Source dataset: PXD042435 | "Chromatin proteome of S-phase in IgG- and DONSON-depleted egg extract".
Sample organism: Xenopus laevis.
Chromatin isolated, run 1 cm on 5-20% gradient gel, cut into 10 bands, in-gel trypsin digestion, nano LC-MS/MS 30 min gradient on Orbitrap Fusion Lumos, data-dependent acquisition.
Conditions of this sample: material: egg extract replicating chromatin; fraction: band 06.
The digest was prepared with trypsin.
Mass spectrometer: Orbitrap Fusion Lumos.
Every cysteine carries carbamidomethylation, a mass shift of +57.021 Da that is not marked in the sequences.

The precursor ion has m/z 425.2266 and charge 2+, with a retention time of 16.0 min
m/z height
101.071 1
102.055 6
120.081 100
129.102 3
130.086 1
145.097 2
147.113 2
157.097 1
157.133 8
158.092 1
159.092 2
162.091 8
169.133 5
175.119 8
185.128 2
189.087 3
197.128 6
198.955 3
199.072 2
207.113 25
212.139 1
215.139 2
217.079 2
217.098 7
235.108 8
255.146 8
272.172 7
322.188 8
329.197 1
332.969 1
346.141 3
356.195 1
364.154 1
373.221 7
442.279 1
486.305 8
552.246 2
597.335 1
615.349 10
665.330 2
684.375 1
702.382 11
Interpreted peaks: 120.081 -> Imm-F, 207.113 -> a2, 702.382 -> y6, 615.349 -> y5, 255.146 -> y2-17, 486.305 -> y4, 235.108 -> b2, 175.119 -> y1, 272.172 -> y2, 217.098 -> b2-18, 373.221 -> y3, 197.128 -> internal-IT-18, 102.055 -> Imm-E, 346.141 -> b3-18, 215.139 -> internal-IT, 158.092 -> y1-17, 356.195 -> y3-17, 684.375 -> y6-18, 364.154 -> b3, 597.335 -> y5-18
ID: FSEITPR
Chance of being right: 0.99
Other candidates: none in contention
Modified residues: none; Monoisotopic mass: 848.4392 Da; Mass error: -0.7 ppm; Matched intensity: 78%; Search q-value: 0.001